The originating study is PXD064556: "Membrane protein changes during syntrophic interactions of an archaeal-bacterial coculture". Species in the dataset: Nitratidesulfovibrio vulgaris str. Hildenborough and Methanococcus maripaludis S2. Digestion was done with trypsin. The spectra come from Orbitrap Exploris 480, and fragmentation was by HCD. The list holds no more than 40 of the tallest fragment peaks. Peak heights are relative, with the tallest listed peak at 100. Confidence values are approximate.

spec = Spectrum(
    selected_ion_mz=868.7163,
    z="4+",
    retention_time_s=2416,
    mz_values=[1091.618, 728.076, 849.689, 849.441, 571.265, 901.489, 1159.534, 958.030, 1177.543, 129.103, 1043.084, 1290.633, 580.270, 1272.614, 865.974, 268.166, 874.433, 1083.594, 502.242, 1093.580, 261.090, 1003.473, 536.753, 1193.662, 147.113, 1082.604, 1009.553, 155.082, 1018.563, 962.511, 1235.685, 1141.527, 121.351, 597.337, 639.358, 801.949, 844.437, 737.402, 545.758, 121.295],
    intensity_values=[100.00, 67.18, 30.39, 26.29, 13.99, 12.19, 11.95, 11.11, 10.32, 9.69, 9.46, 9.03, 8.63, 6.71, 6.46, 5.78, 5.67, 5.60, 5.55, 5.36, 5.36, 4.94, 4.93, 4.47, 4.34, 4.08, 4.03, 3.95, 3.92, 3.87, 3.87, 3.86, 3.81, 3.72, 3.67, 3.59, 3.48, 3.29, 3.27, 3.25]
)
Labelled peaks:
147.113  y1 +K
737.402  y13²⁺
865.974  y15²⁺ +EK
901.489  y16²⁺ +A
958.030  y17²⁺ +I
1043.084  y19²⁺ +GI
1091.618  y20²⁺ +P
728.076  y20³⁺
261.090  b2 +ME
874.433  b8
1003.473  b9 +E
502.242  b9²⁺
545.758  b10²⁺ +S
1177.543  b11 +S
1290.633  b12 +I
129.103  y1-H2O
1082.604  y20-H2O²⁺
536.753  b10-H2O²⁺
1159.534  b11-H2O
580.270  b11-H2O²⁺
1272.614  b12-H2O
155.082  int(PG)
268.166  int(IPG)
Suggested sequence: MESVKDALESSIPGIIAEKEEISSVRELGNIK
Assignment confidence: fairly high
Modifications: none; Formula: C149H255N39O53S; Calculated monoisotopic mass: 3470.8178 Da; Mass error: +5.3 ppm; Observed mass: 3470.836 Da